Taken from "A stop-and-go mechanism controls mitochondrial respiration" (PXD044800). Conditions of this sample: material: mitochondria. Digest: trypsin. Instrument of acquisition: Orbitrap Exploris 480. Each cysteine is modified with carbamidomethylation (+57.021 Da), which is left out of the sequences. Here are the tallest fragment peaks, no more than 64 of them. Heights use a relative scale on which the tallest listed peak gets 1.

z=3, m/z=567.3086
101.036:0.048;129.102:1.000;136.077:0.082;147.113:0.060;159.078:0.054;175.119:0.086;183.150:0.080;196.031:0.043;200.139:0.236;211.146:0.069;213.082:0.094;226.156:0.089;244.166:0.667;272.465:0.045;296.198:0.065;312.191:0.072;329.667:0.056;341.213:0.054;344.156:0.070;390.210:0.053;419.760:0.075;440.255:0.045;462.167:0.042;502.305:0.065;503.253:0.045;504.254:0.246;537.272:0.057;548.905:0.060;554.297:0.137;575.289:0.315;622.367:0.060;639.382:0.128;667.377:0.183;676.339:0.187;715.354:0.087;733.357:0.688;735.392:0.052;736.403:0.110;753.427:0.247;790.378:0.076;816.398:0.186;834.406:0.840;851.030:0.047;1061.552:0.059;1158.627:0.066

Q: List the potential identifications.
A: AKPLTQNITGTANTNR
Assignment confidence: secure, 99%

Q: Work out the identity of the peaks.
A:
ion	m/z
y1 +R	175.119
y3 +TN	390.210
y4 +N	504.254
y5 +A	575.289
y6 +T	676.339
y7 +G	733.357
y8 +T	834.406
b2 +AK	200.139
b6	639.382
b7 +N	753.427
y6-H2O++	329.667
y7-H2O	715.354
y8-H2O	816.398
b7-NH3	736.403
TG internal	159.078
PL-CO internal	183.150
PL internal	211.146
KP internal	226.156
PLT internal	312.191
TQN internal	344.156
PLTQN internal	554.297
PLTQNI internal	667.377